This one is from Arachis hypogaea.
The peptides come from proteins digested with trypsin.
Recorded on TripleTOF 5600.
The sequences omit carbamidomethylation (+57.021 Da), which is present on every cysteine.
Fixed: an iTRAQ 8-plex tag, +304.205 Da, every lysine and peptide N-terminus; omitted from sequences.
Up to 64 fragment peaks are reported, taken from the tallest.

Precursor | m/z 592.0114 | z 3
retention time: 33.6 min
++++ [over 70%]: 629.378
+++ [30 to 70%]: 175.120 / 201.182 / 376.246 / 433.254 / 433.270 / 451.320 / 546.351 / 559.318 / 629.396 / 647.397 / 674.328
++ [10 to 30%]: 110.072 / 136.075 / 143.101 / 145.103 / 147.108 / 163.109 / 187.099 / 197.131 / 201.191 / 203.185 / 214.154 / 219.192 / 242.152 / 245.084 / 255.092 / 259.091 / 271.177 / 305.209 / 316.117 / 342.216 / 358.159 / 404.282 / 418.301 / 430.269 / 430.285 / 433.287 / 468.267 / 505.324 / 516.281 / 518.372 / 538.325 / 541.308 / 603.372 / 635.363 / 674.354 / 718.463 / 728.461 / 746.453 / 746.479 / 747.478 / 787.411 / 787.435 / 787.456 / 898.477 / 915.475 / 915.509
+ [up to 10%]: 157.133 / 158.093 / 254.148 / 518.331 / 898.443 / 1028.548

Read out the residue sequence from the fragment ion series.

Precursor at m/z 592.0114 and 3+, hence neutral mass 1773.012 Da.

y series, C-terminal residue first, counted from water plus a proton (19.018):
y1 175.120: +156.102 = R
y? 430.285: +255.165 = a gap, perhaps R + V
y? 559.318: +129.033 = E
y? 674.354: +115.036 = D
y? 787.435: +113.081 = L/I
y? 915.475: +128.040 = Q
From: last y ion; to: whole peptide (MH+); difference: 858.54 = a stretch of undetermined residues

Take a proton (1.007) as the start and read the b series from the N-terminus:
b1 376.246: +375.239 = A with the terminal +304.21
b2 433.270: +57.024 = G
b3 546.351: +113.081 = L/I
b4 647.397: +101.046 = T
b5 746.479: +99.082 = V

Given the precursor mass, the b ion at 746.479 and the y ion at 915.475 break bonds that are 113.07 apart: L/I

These steps get as far as AGLTVLQLDE[255.165]R, leaving the gaps open. Any L could be I.

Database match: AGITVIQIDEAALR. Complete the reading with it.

AAL accounts for the 255.165 gap (calc. 255.158).
Whole peptide: calculated 1773.030 Da, measured 1773.012.

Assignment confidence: 99%
Peaks accounted for: 647.40 is b4, 433.27 is b2, 376.25 is b1, 559.32 is y5, 629.40 is b4-H2O, 175.12 is y1, 546.35 is b3, 674.35 is y6, 915.48 is y8, 787.44 is y7, 728.46 is b5-H2O, 898.48 is y8-NH3, 430.29 is y4, 342.22 is y3-NH3, 271.18 is y2-NH3, 541.31 is y5-H2O, 358.16 is int. IDE, 746.48 is b5, 158.09 is y1-NH3